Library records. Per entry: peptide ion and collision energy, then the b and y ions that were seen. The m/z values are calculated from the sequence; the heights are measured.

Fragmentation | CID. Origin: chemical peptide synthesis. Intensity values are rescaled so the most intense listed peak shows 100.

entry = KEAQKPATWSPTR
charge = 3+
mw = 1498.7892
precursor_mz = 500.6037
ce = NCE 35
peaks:
1171.622;1 [y10]
1127.584;1 [b10]
1043.563;1 [y9]
1040.552;1 [b9]
915.468;19 [y8]
854.473;2 [b8]
818.416;4 [y7]
753.425;2 [b7]
747.378;12 [y6]
686.354;100 [y12 2+]
682.388;2 [b6]
663.346;1 [b12 2+]
646.331;20 [y5]
621.833;46 [y11 2+]
612.822;4 [b11 2+]
586.315;5 [y10 2+]
585.336;11 [b5]
564.296;3 [b10 2+]
522.285;7 [y9 2+]
520.780;3 [b9 2+]
460.251;24 [y4]
458.238;17 [y8 2+]
457.241;4 [b4]
427.740;3 [b8 2+]
409.711;1 [y7 2+]
377.216;4 [b7 2+]
374.193;4 [y6 2+]
373.219;19 [y3]
341.698;2 [b6 2+]
329.182;3 [b3]
323.669;1 [y5 2+]
293.171;1 [b5 2+]
276.167;1 [y2]
258.145;2 [b2]
230.629;1 [y4 2+]
229.124;1 [b4 2+]
187.113;1 [y3 2+]
175.119;2 [y1]

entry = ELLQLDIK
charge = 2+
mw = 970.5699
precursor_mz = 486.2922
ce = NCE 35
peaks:
842.535;1 [y7]
825.472;6 [b7]
729.451;41 [y6]
712.388;15 [b6]
616.366;84 [y5]
597.361;6 [b5]
421.771;1 [y7 2+]
375.224;100 [y3]
365.229;48 [y6 2+]
356.218;22 [b3]
308.687;3 [y5 2+]
260.197;81 [y2]
243.134;19 [b2]
147.113;22 [y1]

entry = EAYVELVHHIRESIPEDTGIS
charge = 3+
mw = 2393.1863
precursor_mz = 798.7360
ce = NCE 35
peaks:
1676.875;1 [b14]
1476.759;1 [b12]
1347.717;1 [b11]
1316.669;3 [y12]
1203.585;3 [y11]
1191.616;5 [b10]
1145.079;47 [b20 2+]
1133.079;5 [y20 2+]
1097.561;14 [y19 2+]
1078.532;10 [b9]
1060.026;30 [b18 2+]
1047.484;15 [y10]
1016.029;12 [y18 2+]
966.495;20 [y17 2+]
951.989;24 [b16 2+]
941.473;10 [b8]
918.441;10 [y9]
887.468;11 [b15 2+]
838.941;100 [b14 2+]
831.409;14 [y8]
782.399;39 [b13 2+]
738.883;26 [b12 2+]
718.325;87 [y7]
705.345;33 [b6]
674.362;9 [b11 2+]
621.273;10 [y6]
596.311;12 [b10 2+]
592.261;11 [b5]
492.230;6 [y5]
471.240;14 [b8 2+]
463.219;13 [b4]
377.203;7 [y4]
364.150;6 [b3]
276.155;4 [y3]

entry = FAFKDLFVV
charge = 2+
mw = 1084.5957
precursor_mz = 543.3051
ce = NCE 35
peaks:
968.524;33 [b8]
938.535;1 [y8]
869.456;41 [b7]
867.497;14 [y7]
722.387;7 [b6]
720.429;3 [y6]
609.303;1 [b5]
592.334;1 [y5]
494.276;3 [b4]
484.766;100 [b8 2+]
477.307;1 [y4]
469.771;1 [y8 2+]
435.231;7 [b7 2+]
434.252;1 [y7 2+]
366.181;2 [b3]
364.223;3 [y3]
219.113;7 [b2]
217.155;7 [y2]

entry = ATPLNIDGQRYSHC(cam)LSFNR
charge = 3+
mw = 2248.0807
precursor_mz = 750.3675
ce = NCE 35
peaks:
1524.712;1 [y12]
1453.718;1 [b13]
1316.659;1 [b12]
1229.627;1 [b11]
1066.564;2 [b10]
1020.468;4 [y8]
980.970;2 [b17 2+]
933.937;97 [y15 2+]
907.436;2 [b16 2+]
863.920;5 [b15 2+]
820.373;73 [y13 2+]
807.378;10 [b14 2+]
796.377;16 [y6]
762.860;100 [y12 2+]
734.349;6 [y11 2+]
727.363;40 [b13 2+]
725.383;8 [b7]
670.320;11 [y10 2+]
636.346;14 [y5]
610.356;7 [b6]
592.269;12 [y9 2+]
533.786;2 [b10 2+]
523.262;12 [y4]
510.738;4 [y8 2+]
497.272;2 [b5]
467.222;6 [y7 2+]
436.230;4 [y3]
398.692;1 [y6 2+]
383.229;2 [b4]
318.677;1 [y5 2+]
289.162;1 [y2]
262.135;2 [y4 2+]

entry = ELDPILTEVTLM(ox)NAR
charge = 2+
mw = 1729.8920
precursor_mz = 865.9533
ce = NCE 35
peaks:
1601.857;1 [y14]
1556.788;4 [b14]
1488.773;4 [y13]
1485.750;2 [b13]
1373.746;23 [y12]
1371.708;7 [b12]
1276.693;4 [y11]
1224.672;10 [b11]
1163.609;52 [y10]
1111.588;12 [b10]
1050.525;100 [y9]
1010.540;28 [b9]
949.477;47 [y8]
911.472;20 [b8]
820.435;46 [y7]
801.432;6 [y14 2+]
782.429;25 [b7]
744.890;27 [y13 2+]
721.366;71 [y6]
687.376;90 [y12 2+]
681.382;45 [b6]
638.850;2 [y11 2+]
620.318;29 [y5]
582.308;1 [y10 2+]
568.298;12 [b5]
525.766;1 [y9 2+]
507.234;36 [y4]
475.242;1 [y8 2+]
455.214;2 [b4]
360.199;14 [y3]
358.161;3 [b3]
246.156;1 [y2]
243.134;1 [b2]